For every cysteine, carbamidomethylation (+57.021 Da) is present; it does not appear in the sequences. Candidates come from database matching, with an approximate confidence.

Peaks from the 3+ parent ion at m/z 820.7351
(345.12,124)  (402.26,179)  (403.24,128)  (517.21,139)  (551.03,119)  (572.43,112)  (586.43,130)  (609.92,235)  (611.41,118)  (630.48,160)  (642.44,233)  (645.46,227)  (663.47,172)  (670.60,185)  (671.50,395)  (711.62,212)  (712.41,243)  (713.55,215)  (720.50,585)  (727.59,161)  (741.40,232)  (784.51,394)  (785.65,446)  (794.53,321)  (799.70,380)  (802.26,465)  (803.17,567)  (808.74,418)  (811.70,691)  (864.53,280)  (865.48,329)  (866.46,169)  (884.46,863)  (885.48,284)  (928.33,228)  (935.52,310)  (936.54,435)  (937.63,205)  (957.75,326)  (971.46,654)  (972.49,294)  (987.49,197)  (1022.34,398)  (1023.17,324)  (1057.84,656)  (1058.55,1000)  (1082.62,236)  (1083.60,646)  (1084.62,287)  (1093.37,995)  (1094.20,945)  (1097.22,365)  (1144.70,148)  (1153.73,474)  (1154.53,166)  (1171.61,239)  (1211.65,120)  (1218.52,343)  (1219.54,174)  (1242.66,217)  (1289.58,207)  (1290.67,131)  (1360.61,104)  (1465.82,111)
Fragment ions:
* 611.41 = y(5)
* 712.41 = y(6) +T
* 884.46 = y(8) +GD
* 971.46 = y(9) +S
* 1058.55 = y(10) +S
* 1218.52 = y(11) +C
* 609.92 = y(11)²⁺
* 1289.58 = y(12) +A
* 645.46 = y(12)²⁺
* 1360.61 = y(13) +A
* 741.40 = b(7)
* 987.49 = b(9) +VF
* 551.03 = b(10)²⁺ +L
* 1171.61 = b(11) +A
* 586.43 = b(11)²⁺
* 1242.66 = b(12) +A
* 1097.22 = b(21)²⁺
* 1153.73 = b(22)²⁺ +L
* 1082.62 = b(10)-H2O
* 1144.70 = b(22)-H2O²⁺
* 885.48 = y(8) 13C
* 972.49 = y(9) 13C
* 1219.54 = y(11) 13C
* 1290.67 = y(12) 13C
Putative IDs: {"VK[Label:13C(6)15N(2)]FDDGAVFLAACSSGDTDEVLK[Label:13C(6)15N(2)]": "secure"}
Mods: a heavy SILAC label on K2 and a heavy SILAC label on K23 | Formula: C94[13C]12H166N22[15N]4O38S | Source protein: Protein phosphatase 1 regulatory subunit 12A (PPP1R12A, O14974)

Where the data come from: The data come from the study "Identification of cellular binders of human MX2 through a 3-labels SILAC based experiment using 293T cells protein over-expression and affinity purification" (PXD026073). The sample was sourced from Homo sapiens. Recorded for this sample: strain: 293T; material: cell lysate; extract: streptavidin affinity purification. Proteins were digested with trypsin. The peptides were measured on LTQ Orbitrap Velos. Fragment m/z values are accurate only to about 0.5.